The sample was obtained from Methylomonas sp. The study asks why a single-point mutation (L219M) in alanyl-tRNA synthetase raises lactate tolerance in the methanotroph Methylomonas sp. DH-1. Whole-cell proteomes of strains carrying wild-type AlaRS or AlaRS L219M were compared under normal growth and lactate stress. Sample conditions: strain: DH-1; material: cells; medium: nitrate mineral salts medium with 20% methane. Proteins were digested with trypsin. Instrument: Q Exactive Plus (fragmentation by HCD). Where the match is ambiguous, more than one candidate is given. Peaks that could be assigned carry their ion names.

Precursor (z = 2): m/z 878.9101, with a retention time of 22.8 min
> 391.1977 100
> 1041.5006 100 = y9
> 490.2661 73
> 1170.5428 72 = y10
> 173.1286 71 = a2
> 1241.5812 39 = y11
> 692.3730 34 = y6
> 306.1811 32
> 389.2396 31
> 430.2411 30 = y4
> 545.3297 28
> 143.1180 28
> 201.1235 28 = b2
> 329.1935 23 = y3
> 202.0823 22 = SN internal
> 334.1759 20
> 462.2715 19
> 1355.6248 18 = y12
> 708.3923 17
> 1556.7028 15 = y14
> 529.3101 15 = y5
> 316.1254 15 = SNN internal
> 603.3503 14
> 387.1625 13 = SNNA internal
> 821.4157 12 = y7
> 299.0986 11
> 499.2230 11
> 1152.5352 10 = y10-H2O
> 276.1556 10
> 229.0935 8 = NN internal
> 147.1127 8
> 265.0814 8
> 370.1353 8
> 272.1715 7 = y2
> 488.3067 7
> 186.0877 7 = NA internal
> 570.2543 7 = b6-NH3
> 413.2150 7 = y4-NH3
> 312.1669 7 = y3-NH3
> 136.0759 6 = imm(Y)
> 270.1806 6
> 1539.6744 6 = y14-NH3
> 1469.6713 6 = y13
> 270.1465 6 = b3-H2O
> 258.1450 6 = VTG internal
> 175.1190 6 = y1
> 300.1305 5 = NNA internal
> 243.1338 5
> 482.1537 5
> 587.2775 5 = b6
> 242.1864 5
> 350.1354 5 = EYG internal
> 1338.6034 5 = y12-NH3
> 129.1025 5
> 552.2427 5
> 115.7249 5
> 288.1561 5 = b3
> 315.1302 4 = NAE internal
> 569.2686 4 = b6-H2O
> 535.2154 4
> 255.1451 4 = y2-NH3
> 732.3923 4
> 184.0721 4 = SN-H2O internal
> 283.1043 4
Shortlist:
  SISNNAEYGEYVTGPR 99%
Modifications: none; Chemical formula: C75H113N21O28; Precursor mass error: -0.4 ppm; Share of listed intensity explained: 57%; Cleavages seen: 13 of 15; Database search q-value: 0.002; Measured neutral mass: 1755.806 Da; Order not fixed by the main ion series: S1-I2, Y8-G9